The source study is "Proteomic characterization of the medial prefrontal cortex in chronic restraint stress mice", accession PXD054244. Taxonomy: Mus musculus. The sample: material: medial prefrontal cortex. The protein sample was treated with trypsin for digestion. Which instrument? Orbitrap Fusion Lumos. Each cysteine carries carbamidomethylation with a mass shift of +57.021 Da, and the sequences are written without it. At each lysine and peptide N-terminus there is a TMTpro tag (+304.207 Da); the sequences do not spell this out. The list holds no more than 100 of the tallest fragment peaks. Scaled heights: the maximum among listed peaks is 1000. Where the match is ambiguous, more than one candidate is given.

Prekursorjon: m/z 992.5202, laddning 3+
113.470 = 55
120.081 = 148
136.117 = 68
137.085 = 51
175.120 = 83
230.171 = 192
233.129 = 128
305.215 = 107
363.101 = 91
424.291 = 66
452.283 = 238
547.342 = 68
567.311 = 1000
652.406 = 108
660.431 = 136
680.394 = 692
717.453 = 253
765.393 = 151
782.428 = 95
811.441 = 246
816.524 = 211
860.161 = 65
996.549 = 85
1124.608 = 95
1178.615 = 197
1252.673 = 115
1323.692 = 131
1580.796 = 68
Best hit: ELLGVCSDPYTLAQQLTHVELER [99%]
Monoisotopic mass: 2974.5395 Da | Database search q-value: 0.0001 | Organism: Mus musculus
Assignments: 717.45 (b4), 816.52 (b5), 1178.62 (b8), 765.39 (y6-NH3), 660.43 (b3), 1323.69 (y11), 1252.67 (y10), 305.22 (whole tag), 782.43 (y6), 1124.61 (y9), 363.10 (int. CSD), 996.55 (y8), 175.12 (y1), 547.34 (b2)